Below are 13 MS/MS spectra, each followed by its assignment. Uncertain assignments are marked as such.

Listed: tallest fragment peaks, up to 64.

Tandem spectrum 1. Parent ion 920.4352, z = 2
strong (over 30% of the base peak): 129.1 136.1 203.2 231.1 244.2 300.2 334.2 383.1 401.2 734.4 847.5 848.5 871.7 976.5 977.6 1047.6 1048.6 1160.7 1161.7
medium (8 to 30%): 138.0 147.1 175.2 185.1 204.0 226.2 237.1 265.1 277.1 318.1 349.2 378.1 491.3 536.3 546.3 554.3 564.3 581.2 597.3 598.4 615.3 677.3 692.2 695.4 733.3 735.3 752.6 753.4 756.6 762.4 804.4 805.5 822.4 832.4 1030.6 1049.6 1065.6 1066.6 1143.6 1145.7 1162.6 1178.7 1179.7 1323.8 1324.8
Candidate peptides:
  TESTYLAEIHRQS(+79.97)PK - low, 50%
  TEST(+79.97)YLAEIHRQSPK - very low, 35%
  TES(+79.97)TYLAEIHRQSPK - very low, 10%
Ions assigned, assuming the first: y(1) 147.1, y(2) 244.2, y(6) 832.4, b(2) 231.1, b(3) 318.1, y(1)-H2O 129.1, y(2)-H2O 226.2, y(5)-H3PO4 597.3, y(6)-H3PO4 734.4, y(8)-H3PO4 976.5, y(9)-H3PO4 1047.6, y(10)-H3PO4 1160.7, y(11)-H3PO4 1323.8, y(13)-H3PO4^2 756.6, b(3)-H2O 300.2, b(4)-H2O 401.2, a(2) 203.2, a(5) 554.3, b(6)-H2O or y(5)-H2O 677.3, y(5) or b(6) 695.4, y(7)-H3PO4 or b(14)^2 847.5, y(9) or b(10) 1145.7, precursor-H3PO4^2 871.7, immonium Y 136.1, y(6)-H3PO4 M+1 735.3, y(8)-H3PO4 M+1 977.6, y(9)-H3PO4 M+1 1048.6, y(11)-H3PO4 M+1 1324.8

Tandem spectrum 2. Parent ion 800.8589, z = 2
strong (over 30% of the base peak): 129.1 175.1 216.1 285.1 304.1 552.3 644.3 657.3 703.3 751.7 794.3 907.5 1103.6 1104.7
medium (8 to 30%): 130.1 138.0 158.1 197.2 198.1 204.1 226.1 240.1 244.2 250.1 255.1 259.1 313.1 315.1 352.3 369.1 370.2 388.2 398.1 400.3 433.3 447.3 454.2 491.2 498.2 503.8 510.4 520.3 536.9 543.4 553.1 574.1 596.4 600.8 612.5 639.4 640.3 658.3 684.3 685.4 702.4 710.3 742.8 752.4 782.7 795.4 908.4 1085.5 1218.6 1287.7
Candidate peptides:
  SKS(+79.97)DPVLHHSEER - very high, 99%
Ions assigned: y(1) 175.1, y(2) 304.1, y(3) 433.3, y(4) 520.3, y(5) 657.3, y(6) 794.3, y(7) 907.5, y(7)^2 454.2, y(8)^2 503.8, y(9) 1103.6, y(9)^2 552.3, y(10) 1218.6, b(2) 216.1, b(4) 498.2, y(1)-NH3 158.1, y(9)-H2O 1085.5, y(11)-H3PO4 1287.7, y(11)-H3PO4^2 644.3, b(2)-H2O 198.1, b(3)-H3PO4 285.1, b(4)-H3PO4 400.3, b(6)-H3PO4 596.4, precursor-H3PO4^2 751.7, y(5) M+1 658.3, y(6) M+1 795.4, y(7) M+1 908.4, y(9) M+1 1104.7

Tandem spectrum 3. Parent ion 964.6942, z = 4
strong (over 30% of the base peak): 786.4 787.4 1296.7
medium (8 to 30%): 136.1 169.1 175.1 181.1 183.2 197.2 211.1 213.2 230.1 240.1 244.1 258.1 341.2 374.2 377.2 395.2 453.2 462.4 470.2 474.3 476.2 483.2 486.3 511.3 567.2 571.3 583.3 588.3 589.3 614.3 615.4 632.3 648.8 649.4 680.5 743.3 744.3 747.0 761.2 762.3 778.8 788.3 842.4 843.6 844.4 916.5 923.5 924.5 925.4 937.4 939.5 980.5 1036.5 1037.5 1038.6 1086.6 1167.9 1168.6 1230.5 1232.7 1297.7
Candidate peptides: no reliable match

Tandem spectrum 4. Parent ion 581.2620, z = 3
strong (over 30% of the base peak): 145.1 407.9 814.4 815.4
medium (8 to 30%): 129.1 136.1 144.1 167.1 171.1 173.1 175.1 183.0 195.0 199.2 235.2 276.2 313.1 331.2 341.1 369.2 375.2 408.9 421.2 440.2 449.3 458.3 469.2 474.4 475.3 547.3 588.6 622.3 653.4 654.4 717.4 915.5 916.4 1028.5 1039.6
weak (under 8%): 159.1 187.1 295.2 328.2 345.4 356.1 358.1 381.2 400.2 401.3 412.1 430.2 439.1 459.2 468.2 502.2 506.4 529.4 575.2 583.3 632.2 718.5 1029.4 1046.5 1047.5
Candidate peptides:
  TAGTSFMMTPY(+79.97)VVTR - very high, 99%
Ions assigned: y(1) 175.1, y(2) 276.2, y(3) 375.2, y(4) 474.4, y(5) 717.4, y(6) 814.4, y(6)^2 407.9, y(7) 915.5, y(7)^2 458.3, y(8) 1046.5, b(2) 173.1, b(4) 331.2, y(7)-H2O^2 449.3, y(8)-H2O 1028.5, b(4)-H2O 313.1, b(5)-H2O 400.2, b(6)-H2O 547.3, a(2) 145.1, y(5) M+1 718.5, y(6) M+1 815.4

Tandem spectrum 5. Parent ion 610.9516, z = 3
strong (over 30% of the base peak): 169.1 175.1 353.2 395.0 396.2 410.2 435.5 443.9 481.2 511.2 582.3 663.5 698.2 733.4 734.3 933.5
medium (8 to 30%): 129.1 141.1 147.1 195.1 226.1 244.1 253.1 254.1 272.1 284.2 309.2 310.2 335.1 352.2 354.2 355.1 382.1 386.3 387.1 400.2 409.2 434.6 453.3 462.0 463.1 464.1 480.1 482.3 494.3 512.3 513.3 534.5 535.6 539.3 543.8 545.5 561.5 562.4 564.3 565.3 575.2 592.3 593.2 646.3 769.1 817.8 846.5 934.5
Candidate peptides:
  VPAAS(+79.97)PSAHSISASTPDR - high, 95%
Ions assigned: y(1) 175.1, y(5) 575.2, y(6) 646.3, y(7) 733.4, y(8) 846.5, y(9) 933.5, y(12)^3 410.2, y(13)^2 663.5, y(2)-H2O 272.1, y(16)-H3PO4^2 769.1, b(7)-H3PO4 592.3, a(2) 169.1, y(16)^2 or y(17)-H3PO4^2 817.8, y(7) M+1 734.3, y(9) M+1 934.5

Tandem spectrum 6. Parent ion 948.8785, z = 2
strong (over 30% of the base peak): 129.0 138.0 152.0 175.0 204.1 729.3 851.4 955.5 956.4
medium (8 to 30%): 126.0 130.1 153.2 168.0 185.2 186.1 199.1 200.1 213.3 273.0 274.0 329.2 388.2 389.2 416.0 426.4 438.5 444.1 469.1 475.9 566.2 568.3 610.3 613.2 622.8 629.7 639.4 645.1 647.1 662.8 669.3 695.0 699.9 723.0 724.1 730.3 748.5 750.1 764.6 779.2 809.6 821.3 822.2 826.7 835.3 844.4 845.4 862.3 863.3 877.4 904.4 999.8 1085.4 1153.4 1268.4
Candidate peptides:
  KAEDSDS(+79.97)EPEPEDNVR - low, 55%
  KAEDS(+79.97)DSEPEPEDNVR - low, 40%
Ions assigned, assuming the first: y(1) 175.0, y(2) 274.0, y(3) 388.2, y(6) 729.3, y(8) 955.5, b(3) 329.2, b(4) 444.1, y(10)-H3PO4 1153.4, y(11)-H3PO4 1268.4, b(8)-H3PO4 844.4, y(8) M+1 956.4

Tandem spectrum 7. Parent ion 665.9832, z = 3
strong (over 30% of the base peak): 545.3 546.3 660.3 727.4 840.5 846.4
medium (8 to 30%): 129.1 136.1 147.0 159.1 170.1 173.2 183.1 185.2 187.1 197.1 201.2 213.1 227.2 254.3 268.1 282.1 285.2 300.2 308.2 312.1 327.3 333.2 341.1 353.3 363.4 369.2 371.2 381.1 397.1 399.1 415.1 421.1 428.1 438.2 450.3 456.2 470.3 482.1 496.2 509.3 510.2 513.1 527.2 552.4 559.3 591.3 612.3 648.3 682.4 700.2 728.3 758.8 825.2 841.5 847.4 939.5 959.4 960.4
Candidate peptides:
  ISVGS(+79.97)DADLVIWDPDSVK - high, 85%
  IS(+79.97)VGSDADLVIWDPDSVK - very low, 10%
Ions assigned, assuming the first: y(1) 147.0, y(3) 333.2, y(5) 545.3, y(6) 660.3, y(7) 846.4, y(8) 959.4, b(2) 201.2, b(3) 300.2, b(8) 825.2, y(1)-H2O 129.1, b(2)-H2O 183.1, b(7)-H3PO4 612.3, b(8)-H3PO4 727.4, b(10)-H3PO4 939.5, a(5) 496.2, immonium W 159.1, y(5) M+1 546.3, b(8)-H3PO4 M+1 728.3, y(7) M+1 847.4, y(8) M+1 960.4

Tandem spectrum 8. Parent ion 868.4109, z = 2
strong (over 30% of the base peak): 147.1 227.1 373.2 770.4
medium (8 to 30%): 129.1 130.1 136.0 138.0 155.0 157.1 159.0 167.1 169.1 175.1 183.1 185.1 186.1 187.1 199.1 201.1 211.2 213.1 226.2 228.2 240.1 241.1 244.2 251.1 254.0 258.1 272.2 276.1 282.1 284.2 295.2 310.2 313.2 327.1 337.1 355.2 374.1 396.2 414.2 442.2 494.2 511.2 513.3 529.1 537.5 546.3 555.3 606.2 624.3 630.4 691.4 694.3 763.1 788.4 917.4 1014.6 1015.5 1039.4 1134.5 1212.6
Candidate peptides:
  LPSQES(+79.97)PSSLGSLPEK - high, 95%
Ions assigned: y(1) 147.1, y(2) 276.1, y(3) 373.2, y(6) 630.4, y(9) 917.4, y(10) 1014.6, b(2) 211.2, y(1)-H2O 129.1, y(2)-H2O 258.1, y(3)-H2O 355.2, y(12)-H3PO4 1212.6, b(6)-H3PO4 624.3, a(2) 183.1, a(6) 694.3, b(5) or y(5)-H2O 555.3, y(3) M+1 374.1, y(10) M+1 1015.5

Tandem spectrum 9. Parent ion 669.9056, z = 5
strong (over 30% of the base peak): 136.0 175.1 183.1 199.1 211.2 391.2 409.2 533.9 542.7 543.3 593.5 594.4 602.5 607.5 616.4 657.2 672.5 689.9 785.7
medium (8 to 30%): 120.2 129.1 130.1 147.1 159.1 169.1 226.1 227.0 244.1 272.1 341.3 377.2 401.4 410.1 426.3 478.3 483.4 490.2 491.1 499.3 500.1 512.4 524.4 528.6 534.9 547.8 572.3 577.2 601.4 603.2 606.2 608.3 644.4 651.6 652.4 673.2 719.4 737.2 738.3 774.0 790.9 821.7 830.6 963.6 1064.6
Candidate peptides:
  RFPQDHSESFFPLLTDEHTEDLQS(+79.97)PHR - high, 95%
Ions assigned: y(1) 175.1, y(3) 409.2, b(3) 401.4, b(5) 644.4, b(8)^2 499.3, b(9)^2 542.7, b(10)^2 616.4, b(11)^2 689.9, b(12)^2 738.3, y(4)-H3PO4 478.3, y(5)-H3PO4 606.2, y(6)-H3PO4 719.4, y(9)-H3PO4 1064.6, y(13)-H3PO4^2 774.0, y(14)-H3PO4^2 830.6, a(1) 129.1, y(3)-H2O or b(6)^2 391.2, immonium F 120.2

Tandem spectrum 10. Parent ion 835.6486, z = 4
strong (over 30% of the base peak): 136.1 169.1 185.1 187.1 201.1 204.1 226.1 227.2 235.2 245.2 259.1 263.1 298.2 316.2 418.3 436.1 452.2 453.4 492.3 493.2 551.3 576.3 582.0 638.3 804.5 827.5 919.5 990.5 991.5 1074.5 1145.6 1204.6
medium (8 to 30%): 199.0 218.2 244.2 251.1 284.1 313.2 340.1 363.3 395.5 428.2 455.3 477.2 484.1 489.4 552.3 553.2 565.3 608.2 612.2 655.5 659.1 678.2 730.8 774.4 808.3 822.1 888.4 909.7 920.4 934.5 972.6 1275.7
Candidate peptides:
  HLSNVSSTGS(+79.97)IDM(+15.99)VDSPQLATLADEVSASLAK - very low, 25%
  HLSNVS(+79.97)STGSIDM(+15.99)VDSPQLATLADEVSASLAK - very low, 25%
  HLSNVSSTGSIDM(+15.99)VDS(+79.97)PQLATLADEVSASLAK - very low, 20%
  HLSNVSS(+79.97)TGSIDM(+15.99)VDSPQLATLADEVSASLAK - very low, 15%
Ions assigned, assuming the first: y(2) 218.2, y(4) 418.3, y(5) 489.4, y(5)^2 245.2, y(6) 576.3, y(8) 804.5, y(9) 919.5, y(10) 990.5, y(12) 1204.6, y(13) 1275.7, y(22)^2 1145.6, b(2) 251.1, b(4) 452.2, b(5) 551.3, b(6) 638.3, b(7)^2 363.3, y(3)-H2O 313.2, y(10)-H2O 972.6, b(5) M+1 552.3, y(9) M+1 920.4, y(10) M+1 991.5

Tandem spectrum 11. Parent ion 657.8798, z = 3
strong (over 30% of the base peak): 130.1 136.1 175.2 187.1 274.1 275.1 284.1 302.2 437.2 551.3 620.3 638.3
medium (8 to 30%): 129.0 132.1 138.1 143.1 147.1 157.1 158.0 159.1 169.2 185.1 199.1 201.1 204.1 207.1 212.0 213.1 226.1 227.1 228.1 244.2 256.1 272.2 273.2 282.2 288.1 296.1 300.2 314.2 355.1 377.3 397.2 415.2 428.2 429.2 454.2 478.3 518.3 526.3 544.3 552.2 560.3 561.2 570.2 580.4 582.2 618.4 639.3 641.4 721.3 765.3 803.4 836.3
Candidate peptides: no confident match

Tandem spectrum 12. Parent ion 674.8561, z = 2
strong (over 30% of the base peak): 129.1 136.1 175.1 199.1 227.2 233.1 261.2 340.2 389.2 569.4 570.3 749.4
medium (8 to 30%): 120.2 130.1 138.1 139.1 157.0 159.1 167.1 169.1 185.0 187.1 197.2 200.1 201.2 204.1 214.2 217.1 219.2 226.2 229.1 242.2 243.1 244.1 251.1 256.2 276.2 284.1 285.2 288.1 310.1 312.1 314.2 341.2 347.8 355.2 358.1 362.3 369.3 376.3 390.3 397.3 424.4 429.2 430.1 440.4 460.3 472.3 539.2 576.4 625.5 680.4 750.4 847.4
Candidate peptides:
  LFQLPT(+79.97)PPLSR - very high, 98%
Ions assigned: y(1) 175.1, y(4) 472.3, y(5) 569.4, y(6) 750.4, y(7) 847.4, y(7)^2 424.4, b(2) 261.2, b(3) 389.2, y(7)-H3PO4 749.4, b(2)-H2O 243.1, a(2) 233.1, immonium F 120.2, y(5) M+1 570.3

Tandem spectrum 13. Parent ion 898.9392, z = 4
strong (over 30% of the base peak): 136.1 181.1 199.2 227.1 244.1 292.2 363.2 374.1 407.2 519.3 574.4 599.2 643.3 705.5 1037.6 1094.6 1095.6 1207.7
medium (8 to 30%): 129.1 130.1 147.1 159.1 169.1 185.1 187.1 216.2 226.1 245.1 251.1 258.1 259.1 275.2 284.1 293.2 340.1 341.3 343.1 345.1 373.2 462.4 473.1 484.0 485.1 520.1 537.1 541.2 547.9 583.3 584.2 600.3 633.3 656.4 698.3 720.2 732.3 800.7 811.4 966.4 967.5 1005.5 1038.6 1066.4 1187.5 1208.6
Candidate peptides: no peptide assigned

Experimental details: The sample originates from Mus musculus. Mass spectrometer used: Orbitrap Fusion Lumos. Expect fragment mass errors of up to 0.5 m/z.